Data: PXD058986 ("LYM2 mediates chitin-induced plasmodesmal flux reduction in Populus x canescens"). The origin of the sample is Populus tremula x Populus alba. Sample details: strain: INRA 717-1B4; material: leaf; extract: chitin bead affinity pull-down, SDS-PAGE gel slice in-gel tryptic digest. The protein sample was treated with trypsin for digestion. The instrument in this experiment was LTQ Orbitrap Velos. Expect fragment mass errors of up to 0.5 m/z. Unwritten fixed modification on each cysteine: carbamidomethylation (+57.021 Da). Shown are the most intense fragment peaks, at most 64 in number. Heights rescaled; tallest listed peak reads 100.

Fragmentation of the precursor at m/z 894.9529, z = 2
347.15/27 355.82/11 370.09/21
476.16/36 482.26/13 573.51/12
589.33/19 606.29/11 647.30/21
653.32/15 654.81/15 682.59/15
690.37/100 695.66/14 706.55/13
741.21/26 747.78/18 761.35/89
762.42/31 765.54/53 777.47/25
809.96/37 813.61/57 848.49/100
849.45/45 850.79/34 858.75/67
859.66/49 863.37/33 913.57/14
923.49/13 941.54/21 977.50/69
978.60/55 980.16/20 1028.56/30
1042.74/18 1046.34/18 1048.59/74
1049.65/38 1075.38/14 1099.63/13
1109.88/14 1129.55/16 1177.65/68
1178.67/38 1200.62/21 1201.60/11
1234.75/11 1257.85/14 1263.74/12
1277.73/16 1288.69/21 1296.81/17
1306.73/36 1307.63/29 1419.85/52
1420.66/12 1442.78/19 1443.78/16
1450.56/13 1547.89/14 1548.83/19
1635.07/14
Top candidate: LQQIEEAESATLEATR
Reliability: 0.99
Molecular formula: C74H125N21O30
Monoisotopic mass: 1787.8901 Da
Precursor error: +0.6 ppm
Intensity explained: 60%
Cleavages seen: 12 of 15
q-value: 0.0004
Observed mass: 1787.891 Da
Residues whose order the peaks leave open: L1-Q2, A14-R16
Ion assignments: y3 (347.15), b3 (370.09), y4 (476.16), y5 (589.33), y6 (690.37), b6 (741.21), y7 (761.35), y7 isotope (762.42), y8 (848.49), y8 isotope (849.45), b8-H2O (923.49), b8 (941.54), y9 (977.50), y9 isotope (978.60), b9 (1028.56), y10 (1048.59), y10 isotope (1049.65), b10 (1099.63), y11 (1177.65), y11 isotope (1178.67), b11 (1200.62), b11 isotope (1201.60), y12-H2O (1288.69), y12 (1306.73), y12 isotope (1307.63), y13 (1419.85), y13 isotope (1420.66), b13 (1442.78), b13 isotope (1443.78), y14 (1547.89)